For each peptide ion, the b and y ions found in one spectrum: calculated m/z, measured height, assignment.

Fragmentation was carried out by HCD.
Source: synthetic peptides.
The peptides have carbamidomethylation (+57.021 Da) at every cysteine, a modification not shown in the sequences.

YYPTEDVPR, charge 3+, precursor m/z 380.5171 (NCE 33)
136.589 5 y2^2+
175.119 89 y1
272.172 100 y2
327.134 5 b2
371.240 26 y3
486.267 17 y4
615.310 4 y5

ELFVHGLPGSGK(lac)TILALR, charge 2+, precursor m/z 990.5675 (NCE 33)
175.119 9 y1
243.134 16 b2
288.203 2 y2
359.240 2 y3
390.202 17 b3
472.324 1 y4
489.271 3 b4
592.854 3 y11^2+
626.330 7 b5
683.351 20 b6
746.436 11 y14^2+
796.435 11 b7
869.504 2 y16^2+
943.594 2 y8
1030.625 2 y9
1087.647 3 y10
1184.700 100 y11
1297.784 10 y12
1354.805 43 y13
1491.864 21 y14
1590.933 2 y15

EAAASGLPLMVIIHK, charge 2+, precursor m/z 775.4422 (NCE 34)
147.113 7 y1
201.087 23 b2
272.124 27 b3
284.172 24 y2
343.161 6 b4
397.256 18 y3
475.796 7 y8^2+
487.215 8 b6
510.340 15 y4
600.299 2 b7
609.408 6 y5
740.449 6 y6
950.586 100 y8
1063.670 7 y9
1120.691 17 y10
1207.723 28 y11
1278.760 10 y12
1349.797 5 y13